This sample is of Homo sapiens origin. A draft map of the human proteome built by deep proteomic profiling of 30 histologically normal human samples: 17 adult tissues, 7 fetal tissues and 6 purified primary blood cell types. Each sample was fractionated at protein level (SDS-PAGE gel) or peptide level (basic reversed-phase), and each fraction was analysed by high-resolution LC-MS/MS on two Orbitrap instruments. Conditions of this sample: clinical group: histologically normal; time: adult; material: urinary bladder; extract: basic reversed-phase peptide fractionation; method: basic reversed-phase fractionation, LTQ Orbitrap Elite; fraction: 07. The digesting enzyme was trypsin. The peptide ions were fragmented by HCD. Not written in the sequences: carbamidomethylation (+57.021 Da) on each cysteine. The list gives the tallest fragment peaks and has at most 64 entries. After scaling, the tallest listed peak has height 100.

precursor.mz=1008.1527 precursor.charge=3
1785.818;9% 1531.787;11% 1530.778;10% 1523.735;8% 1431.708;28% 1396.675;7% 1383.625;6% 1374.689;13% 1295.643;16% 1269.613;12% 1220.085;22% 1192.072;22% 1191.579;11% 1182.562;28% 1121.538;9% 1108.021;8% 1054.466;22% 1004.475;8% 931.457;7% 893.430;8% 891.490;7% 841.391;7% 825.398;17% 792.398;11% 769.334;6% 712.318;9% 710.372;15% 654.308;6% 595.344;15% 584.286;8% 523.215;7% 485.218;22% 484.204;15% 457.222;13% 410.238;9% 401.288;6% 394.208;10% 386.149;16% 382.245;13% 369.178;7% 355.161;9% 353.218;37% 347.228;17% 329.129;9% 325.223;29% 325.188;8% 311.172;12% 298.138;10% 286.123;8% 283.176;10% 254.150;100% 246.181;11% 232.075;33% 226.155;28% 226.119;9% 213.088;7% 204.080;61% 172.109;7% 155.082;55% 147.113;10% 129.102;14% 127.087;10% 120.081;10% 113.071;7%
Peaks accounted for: 254.150 int(PGV) | 204.080 a2+ | 353.218 int(PGVV) | 232.075 b2+ | 1182.562 y10+ | 1431.708 y27++ | 485.218 b5+ | 1192.072 y21++ 13C | 1054.466 y9+ | 1220.085 y22++ | 347.228 y3+ | 825.398 y7+ | 386.149 b4+ | 1295.643 y11+ | 484.204 int(PAEAD) | 710.372 y6+ | 595.344 y5+ | 129.102 y1-H2O+ | 457.222 a5+ | 1269.613 y23++ | 246.181 y2+ | 1191.579 y21++ | 298.138 int(PAE) | 120.081 F immonium | 147.113 y1+ | 226.119 int(APG) | 355.161 int(GPAE) | 410.238 int(PGVVG) | 329.129 b3+ | 893.430 y15++ | 325.188 int(APGV) | 584.286 b6+ | 369.178 int(PAEA)
Ranking: {"CAPGVVGPAEADIDFDIIKNDN[Deamidated]DTFTVK": "95%"}
Error: +2.8 ppm | Intensity explained: 65% | Bonds covered: 17 of 27 | Source protein: Filamin-C (FLNC, Q14315) | Precursor neutral mass: 3021.436 Da